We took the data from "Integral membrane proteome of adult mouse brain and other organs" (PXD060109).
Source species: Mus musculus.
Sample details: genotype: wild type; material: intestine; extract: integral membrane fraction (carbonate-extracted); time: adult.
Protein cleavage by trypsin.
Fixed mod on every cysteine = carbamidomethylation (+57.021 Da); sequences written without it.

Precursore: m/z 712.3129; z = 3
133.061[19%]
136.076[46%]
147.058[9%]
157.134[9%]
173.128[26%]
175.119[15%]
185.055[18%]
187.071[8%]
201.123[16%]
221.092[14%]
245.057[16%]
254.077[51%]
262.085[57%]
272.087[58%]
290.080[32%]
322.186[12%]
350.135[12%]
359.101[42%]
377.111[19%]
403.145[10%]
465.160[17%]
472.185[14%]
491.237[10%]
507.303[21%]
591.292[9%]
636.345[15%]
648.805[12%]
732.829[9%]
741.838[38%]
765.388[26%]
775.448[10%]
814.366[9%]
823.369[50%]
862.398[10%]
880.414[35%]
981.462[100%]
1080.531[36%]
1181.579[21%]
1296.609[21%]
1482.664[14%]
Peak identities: -
Suggested sequence: unassigned